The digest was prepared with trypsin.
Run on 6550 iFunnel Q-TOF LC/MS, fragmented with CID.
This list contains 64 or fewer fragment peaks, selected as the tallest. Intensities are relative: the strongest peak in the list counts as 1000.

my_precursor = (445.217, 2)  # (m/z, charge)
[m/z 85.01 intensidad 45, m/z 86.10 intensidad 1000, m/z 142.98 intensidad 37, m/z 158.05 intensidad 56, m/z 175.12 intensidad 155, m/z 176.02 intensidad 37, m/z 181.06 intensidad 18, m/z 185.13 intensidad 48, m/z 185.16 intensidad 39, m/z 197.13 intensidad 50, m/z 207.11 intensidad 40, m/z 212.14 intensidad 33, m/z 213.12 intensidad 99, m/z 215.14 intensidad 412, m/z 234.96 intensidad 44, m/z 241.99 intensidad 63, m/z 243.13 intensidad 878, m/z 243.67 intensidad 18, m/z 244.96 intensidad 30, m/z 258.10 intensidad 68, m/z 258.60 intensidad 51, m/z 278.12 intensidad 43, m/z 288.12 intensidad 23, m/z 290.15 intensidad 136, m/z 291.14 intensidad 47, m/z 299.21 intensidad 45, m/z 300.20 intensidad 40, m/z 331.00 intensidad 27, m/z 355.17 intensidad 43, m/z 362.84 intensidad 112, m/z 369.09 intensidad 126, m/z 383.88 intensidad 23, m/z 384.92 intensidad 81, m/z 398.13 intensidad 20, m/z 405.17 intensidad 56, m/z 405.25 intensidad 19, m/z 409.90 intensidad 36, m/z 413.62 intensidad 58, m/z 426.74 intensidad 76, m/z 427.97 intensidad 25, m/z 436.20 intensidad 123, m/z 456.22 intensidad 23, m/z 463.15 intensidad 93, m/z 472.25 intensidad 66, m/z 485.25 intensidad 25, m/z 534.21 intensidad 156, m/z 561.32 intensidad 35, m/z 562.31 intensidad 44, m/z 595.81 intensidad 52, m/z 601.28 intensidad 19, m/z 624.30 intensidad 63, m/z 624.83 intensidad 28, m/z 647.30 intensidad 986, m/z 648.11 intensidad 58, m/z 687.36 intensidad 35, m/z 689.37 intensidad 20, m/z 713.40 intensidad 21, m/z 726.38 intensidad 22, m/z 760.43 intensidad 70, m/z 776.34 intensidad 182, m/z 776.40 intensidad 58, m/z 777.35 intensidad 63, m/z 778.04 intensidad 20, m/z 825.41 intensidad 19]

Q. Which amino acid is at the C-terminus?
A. R, that is, arginine.

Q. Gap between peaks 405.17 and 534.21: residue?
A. The two peaks differ by 129.04; this matches glutamate (E), residue mass 129.04.

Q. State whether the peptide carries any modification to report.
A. Negative.

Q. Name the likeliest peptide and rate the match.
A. IEIEDDR, 0.99

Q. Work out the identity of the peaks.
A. immonium L/I 86.10; y(1) 175.12; a(2) 215.14; b(2) 243.13; y(4)-H2O++ 258.60; y(2) 290.15; y(3) 405.17; precursor-H2O++ 436.20; b(4) 485.25; y(4) 534.21; y(5) 647.30; y(6) 776.34

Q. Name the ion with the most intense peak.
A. That's immonium L/I at m/z 86.10, in other words the immonium ion of leucine or isoleucine.